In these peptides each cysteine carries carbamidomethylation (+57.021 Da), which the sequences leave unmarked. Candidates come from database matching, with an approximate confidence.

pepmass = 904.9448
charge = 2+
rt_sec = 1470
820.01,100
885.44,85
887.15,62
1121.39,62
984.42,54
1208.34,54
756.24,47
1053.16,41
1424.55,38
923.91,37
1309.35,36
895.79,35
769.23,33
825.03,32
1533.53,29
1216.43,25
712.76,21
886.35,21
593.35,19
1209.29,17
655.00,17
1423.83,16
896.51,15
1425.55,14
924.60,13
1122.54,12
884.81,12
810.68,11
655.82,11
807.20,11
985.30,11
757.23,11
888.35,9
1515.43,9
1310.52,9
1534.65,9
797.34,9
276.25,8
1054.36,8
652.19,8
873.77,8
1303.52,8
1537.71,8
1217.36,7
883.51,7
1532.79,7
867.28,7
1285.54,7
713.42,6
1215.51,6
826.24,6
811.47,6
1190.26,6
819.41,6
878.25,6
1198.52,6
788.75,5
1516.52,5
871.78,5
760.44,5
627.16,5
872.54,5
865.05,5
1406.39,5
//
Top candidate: GITIN(deam)TSHVEYSTETR, high
Molecular formula: C76H121N21O30
Calculated monoisotopic mass: 1807.8588 Da
Precursor mass error: +9.0 ppm
Intensity explained: 74%
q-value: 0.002
Protein: Elongation factor Tu (tuf, A0A2T5IP87)
Residues: 60-75
Taxon: Trichococcus patagoniensis
Neutral mass: 1807.875 Da
Order not shown by the fragments: G1-I2, T13-E14, T15-R16
Peak identities: 820.01 [y14++]; 885.44 [y7]; 1121.39 [y9]; 984.42 [y8]; 1208.34 [y10]; 756.24 [y6]; 1053.16 [b10]; 1424.55 [y12]; 1309.35 [y11]; 895.79 [precursor-H2O++]; 769.23 [y13++]; 1533.53 [b14]; 1216.43 [b11]; 712.76 [y12++]; 886.35 [y7 isotope]; 593.35 [y5]; 1209.29 [y10 isotope]; 1425.55 [y12 isotope]; 924.60 [b9]; 1122.54 [y9 isotope]; 807.20 [b8-H2O]; 985.30 [y8 isotope]; 757.23 [y6 isotope]; 1515.43 [b14-H2O]; 1310.52 [y11 isotope]; 1534.65 [b14 isotope]; 797.34 [a8]; 276.25 [y2]; 1054.36 [b10 isotope]; 652.19 [b12++]; 1303.52 [b12]; 1537.71 [y13]; 1217.36 [b11 isotope]; 1285.54 [b12-H2O]; 1190.26 [y10-H2O]; 1198.52 [b11-H2O]; 760.44 [y13-H2O++]; 1406.39 [y12-H2O]

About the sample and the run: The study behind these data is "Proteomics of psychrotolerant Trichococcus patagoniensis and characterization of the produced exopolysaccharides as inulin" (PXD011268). The sample material stems from Trichococcus patagoniensis. Experimental condition: strain: DSM 18806T; material: cells; treatment: growth at 0 °C; extract: French press lysate, in-gel tryptic digest; fraction: gel slice c. The proteins underwent trypsin digestion. Note that the data were acquired on LTQ Orbitrap with CID fragmentation. Fragment masses are of low resolution, good to about 0.5 m/z.